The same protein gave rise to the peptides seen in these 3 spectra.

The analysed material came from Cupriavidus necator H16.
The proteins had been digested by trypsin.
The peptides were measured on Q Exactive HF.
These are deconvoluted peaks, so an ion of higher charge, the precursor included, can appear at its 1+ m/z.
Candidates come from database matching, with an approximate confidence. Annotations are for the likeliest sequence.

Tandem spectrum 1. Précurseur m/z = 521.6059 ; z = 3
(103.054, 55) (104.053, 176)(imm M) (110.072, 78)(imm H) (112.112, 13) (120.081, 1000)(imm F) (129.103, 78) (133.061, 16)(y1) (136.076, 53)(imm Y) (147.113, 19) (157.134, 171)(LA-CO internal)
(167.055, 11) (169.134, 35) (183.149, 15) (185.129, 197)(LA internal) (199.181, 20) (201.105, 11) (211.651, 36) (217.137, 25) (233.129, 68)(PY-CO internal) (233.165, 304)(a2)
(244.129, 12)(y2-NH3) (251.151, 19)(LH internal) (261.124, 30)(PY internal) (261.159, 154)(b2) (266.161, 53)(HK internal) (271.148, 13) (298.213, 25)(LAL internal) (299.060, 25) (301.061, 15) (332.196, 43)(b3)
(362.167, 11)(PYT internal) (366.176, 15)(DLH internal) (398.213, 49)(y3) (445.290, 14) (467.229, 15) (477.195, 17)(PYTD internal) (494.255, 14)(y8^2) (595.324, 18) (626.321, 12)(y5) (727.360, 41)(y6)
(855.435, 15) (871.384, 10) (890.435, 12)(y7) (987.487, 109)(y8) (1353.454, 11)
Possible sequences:
1. FLALMPYTDLHKN - 99%

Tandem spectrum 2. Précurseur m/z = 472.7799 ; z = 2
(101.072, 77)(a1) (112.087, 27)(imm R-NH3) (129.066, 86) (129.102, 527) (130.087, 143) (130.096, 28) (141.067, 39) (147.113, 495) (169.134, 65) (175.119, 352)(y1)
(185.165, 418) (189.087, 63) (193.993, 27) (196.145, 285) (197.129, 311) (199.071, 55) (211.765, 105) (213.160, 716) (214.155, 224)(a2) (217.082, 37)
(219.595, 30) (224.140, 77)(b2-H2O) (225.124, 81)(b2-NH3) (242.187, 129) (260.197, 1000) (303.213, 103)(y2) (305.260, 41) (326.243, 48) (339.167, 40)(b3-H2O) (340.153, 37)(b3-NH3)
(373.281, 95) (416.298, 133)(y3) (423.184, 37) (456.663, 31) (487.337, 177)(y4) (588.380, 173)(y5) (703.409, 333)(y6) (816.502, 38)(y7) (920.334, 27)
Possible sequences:
1. QLDTAIKR - 99%

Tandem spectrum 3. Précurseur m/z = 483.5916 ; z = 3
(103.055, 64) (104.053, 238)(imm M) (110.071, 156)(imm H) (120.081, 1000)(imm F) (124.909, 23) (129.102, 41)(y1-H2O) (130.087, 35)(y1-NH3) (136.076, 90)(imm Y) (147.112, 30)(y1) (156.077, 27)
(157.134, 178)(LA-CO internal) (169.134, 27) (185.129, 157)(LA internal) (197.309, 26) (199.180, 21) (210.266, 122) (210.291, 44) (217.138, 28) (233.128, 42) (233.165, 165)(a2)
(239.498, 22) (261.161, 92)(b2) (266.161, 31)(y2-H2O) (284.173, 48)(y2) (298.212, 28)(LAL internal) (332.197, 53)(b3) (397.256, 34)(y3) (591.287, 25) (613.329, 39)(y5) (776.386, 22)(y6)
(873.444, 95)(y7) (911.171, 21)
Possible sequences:
1. FLALMPYTDLHK - 99%

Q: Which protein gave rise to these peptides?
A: Small ribosomal subunit protein bS18 (rpsR, Q0K9E7).

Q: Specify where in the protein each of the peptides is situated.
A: QLDTAIKR (70-77), FLALMPYTDLHK (80-91), FLALMPYTDLHKN (80-92).

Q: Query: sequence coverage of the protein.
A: Coverage = 21/92 residues = 23%.